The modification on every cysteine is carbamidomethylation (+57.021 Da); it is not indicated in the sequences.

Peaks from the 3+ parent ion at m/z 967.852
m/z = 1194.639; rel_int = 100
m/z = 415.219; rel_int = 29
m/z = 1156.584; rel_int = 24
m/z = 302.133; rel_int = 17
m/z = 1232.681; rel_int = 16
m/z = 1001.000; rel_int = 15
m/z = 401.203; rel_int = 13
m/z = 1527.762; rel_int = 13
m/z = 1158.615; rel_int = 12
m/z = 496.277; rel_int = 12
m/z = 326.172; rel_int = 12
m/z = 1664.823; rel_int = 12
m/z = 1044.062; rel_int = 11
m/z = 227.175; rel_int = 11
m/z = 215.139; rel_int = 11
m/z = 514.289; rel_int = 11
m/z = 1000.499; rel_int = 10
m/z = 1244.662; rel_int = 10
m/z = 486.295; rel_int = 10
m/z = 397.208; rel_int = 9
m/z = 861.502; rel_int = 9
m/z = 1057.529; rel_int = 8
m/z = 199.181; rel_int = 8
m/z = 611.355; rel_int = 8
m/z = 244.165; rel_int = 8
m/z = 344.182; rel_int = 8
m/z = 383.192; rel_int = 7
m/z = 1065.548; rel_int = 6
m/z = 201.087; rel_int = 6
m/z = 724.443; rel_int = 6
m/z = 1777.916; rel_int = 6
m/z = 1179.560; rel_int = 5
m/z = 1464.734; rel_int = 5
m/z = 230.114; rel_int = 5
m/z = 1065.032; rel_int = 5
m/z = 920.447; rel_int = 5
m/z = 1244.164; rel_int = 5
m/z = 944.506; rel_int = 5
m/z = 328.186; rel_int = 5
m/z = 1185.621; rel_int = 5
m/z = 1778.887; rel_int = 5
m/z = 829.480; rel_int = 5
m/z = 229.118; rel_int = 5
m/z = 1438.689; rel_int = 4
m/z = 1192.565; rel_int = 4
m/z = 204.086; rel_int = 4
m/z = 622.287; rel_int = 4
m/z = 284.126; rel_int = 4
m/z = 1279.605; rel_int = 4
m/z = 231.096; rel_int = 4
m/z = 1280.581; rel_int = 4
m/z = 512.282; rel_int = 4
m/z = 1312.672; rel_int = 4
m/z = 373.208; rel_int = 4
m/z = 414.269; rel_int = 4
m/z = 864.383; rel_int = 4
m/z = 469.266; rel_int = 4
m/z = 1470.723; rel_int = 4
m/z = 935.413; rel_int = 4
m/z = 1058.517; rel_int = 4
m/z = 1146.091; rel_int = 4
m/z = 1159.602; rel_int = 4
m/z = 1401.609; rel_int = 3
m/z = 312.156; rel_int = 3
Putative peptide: LTEAVPGFPIVLHGGSGIPDDQIQEAIK, 0.90
Modifications: none
Chemical formula: C131H209N33O41
Calculated mass: 2900.5284 Da
Explained intensity: 62%
Backbone bonds with an ion: 11 of 27
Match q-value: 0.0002
Observed mass: 2900.534 Da
What each peak is: 201.087 int. EA | 215.139 b2 | 231.096 int. TE | 284.126 int. TEA-H2O | 302.133 int. TEA | 326.172 b3-H2O | 344.182 b3 | 383.192 int. GIPD | 397.208 b4-H2O | 401.203 int. TEAV | 415.219 b4 | 486.295 a5 | 496.277 b5-H2O | 514.289 b5 | 611.355 int. PGFPIV | 829.480 y7 | 944.506 y8 | 1044.062 y20²⁺ | 1156.584 y10 | 1185.621 y23-H2O²⁺ | 1194.639 y23²⁺ | 1244.164 y24²⁺ | 1244.662 y24²⁺ M+1 | 1312.672 b26-H2O²⁺ | 1527.762 y15 | 1664.823 y16 | 1777.916 y17

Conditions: Peptides were generated by digestion with trypsin.